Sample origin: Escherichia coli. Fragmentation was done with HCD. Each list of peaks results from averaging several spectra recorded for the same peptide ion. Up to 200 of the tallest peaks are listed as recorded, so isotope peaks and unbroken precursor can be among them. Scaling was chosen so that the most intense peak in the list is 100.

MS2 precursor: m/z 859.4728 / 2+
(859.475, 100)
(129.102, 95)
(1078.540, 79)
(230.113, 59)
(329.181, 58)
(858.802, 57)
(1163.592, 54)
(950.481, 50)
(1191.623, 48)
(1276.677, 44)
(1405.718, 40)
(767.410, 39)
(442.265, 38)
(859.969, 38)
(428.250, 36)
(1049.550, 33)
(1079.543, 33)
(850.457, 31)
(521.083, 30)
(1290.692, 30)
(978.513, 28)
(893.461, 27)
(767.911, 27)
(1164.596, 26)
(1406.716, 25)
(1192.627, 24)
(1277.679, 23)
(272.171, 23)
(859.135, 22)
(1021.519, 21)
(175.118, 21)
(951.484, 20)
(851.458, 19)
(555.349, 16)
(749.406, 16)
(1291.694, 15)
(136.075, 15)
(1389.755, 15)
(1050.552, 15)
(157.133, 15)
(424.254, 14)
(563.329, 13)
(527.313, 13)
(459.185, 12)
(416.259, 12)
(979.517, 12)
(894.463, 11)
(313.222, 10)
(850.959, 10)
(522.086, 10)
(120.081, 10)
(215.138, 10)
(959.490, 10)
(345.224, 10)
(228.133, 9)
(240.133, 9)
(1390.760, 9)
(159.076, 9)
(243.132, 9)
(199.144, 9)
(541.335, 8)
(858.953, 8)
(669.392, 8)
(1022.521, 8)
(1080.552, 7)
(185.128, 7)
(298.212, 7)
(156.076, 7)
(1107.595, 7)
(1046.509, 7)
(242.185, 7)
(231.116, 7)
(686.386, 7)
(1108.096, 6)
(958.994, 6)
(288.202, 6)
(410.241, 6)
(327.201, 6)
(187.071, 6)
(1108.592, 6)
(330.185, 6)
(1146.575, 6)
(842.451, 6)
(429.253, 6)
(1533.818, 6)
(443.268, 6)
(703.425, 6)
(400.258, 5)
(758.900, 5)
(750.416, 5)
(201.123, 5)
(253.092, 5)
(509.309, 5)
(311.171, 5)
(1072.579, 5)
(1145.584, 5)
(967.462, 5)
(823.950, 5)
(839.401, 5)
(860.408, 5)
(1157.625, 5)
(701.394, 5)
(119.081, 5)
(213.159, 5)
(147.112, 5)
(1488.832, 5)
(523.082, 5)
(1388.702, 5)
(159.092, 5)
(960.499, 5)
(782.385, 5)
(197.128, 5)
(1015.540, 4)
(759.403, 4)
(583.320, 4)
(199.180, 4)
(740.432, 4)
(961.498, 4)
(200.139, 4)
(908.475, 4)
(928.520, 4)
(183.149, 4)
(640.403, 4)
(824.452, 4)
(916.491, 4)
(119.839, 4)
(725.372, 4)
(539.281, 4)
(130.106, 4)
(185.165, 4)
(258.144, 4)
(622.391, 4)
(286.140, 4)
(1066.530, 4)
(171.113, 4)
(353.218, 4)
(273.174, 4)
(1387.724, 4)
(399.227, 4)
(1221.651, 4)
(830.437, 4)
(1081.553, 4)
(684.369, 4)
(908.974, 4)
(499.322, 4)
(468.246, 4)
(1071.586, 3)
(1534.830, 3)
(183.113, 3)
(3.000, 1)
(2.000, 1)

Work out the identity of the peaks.
parent 2+ at 859.475, y10 at 1163.592, y11 at 1276.677, y12 at 1405.718, y13 2+ at 767.410, b4 at 442.265, parent 2+ isotope at 859.969, y9 at 1049.550, y7 at 850.457, y8 at 978.513, y13 2+ isotope at 767.911, y10 isotope at 1164.596, y12 isotope at 1406.716, y11 isotope at 1277.679, y1 at 175.118, y7 isotope at 851.458, b5 at 555.349, y6 at 749.406, y9 isotope at 1050.552, a2 at 157.133, b4-H2O at 424.254, y5 at 563.329, y4 at 416.259, y8 isotope at 979.517, b3 at 313.222, F immonium at 120.081, y3 at 345.224, b6 at 669.392, b2 at 185.128, y2 at 288.202, y10-NH3 at 1146.575, y13 at 1533.818, b4 isotope at 443.268, y13-NH3 2+ at 758.900, y6 isotope at 750.416, y10-H2O at 1145.584, y14 2+ at 823.950, y12-NH3 at 1388.702, W immonium at 159.092, y13-NH3 2+ isotope at 759.403, b7 at 740.432, y14 2+ isotope at 824.452, y13 isotope at 1534.830

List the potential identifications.
- ALKELNAQTWFAGLR	firm

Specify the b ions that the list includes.
b2, b3, b4, b5, b6 and b7.

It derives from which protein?
Phosphoadenosine 5'-phosphosulfate reductase (cysH, P17854), residues 143 to 157.